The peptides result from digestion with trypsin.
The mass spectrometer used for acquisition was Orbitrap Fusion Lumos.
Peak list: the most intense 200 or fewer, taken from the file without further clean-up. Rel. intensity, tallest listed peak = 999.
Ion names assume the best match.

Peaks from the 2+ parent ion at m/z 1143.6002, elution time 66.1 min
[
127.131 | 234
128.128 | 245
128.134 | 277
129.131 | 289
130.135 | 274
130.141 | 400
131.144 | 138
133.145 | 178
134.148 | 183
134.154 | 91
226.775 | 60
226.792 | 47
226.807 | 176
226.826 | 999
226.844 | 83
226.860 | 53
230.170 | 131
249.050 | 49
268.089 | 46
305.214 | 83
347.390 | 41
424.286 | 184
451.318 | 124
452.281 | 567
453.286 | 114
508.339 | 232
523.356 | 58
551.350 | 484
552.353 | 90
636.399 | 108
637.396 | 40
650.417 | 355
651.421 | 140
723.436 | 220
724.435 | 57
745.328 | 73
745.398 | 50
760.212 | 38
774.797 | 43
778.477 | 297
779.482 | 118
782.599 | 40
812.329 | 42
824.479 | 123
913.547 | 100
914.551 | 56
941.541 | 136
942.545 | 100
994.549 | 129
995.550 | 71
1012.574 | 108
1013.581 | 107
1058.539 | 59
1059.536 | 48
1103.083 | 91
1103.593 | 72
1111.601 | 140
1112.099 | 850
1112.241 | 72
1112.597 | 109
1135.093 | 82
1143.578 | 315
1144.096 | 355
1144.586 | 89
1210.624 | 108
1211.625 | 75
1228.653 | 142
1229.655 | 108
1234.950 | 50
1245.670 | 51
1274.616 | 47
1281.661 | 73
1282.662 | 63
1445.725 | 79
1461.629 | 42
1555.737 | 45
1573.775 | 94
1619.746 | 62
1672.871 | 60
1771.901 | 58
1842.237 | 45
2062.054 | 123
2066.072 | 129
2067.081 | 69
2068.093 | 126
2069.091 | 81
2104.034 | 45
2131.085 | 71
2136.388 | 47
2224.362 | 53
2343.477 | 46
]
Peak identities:
y1+ +K(+304.21): 451.318
y2+ +G: 508.339
y3+ +Q: 636.399
y4+ +S: 723.436
y5+ +T: 824.479
y7+ +SM(+15.99): 1058.539
y9+ +TD: 1274.616
b1+ +(+304.21)-F: 452.281
b2+ +V: 551.350
b3+ +V: 650.417
b4+ +Q: 778.477
b5+ +Y: 941.541
b6+ +A: 1012.574
b8+ +TD: 1228.653
y7-CH4SO+: 994.549
y9-CH4SO+: 1210.624
y10-CH4SO+: 1281.661
y12-NH3+: 1619.746
a1+: 424.286
a2+: 523.356
a5+: 913.547
prec-CH4SO++: 1111.601
prec-NH3++: 1135.093
intact tag: 305.214
reporter ion: 127.131
reporter ion: 128.128
reporter ion: 128.134
reporter ion: 129.131
reporter ion: 130.135
reporter ion: 130.141
reporter ion: 131.144
reporter ion: 133.145
reporter ion: 134.148
reporter ion: 134.154
b1+ iso1: 453.286
b2+ iso1: 552.353
b3+ iso1: 651.421
y4+ iso1: 724.435
b4+ iso1: 779.482
a5+ iso1: 914.551
b5+ iso1: 942.545
y7-CH4SO+ iso1: 995.550
b6+ iso1: 1013.581
y7+ iso1: 1059.536
y9-CH4SO+ iso1: 1211.625
b8+ iso1: 1229.655
y10-CH4SO+ iso1: 1282.662
Peptide call: (+304.21)-FVVQYATDSM(+15.99)TSQGK(+304.21)
Estimated confidence: 99%
PTMs: a TMTpro tag on the N-terminus, oxidation on M10 and a TMTpro tag on K15
Elemental formula: C88[13C]14H162N20[15N]4O32S
Mass error: -0.0 ppm
Explained intensity: 59%
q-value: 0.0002
Precursor neutral mass: 2285.186 Da
Order taken from the database: T7-D8, S9-M10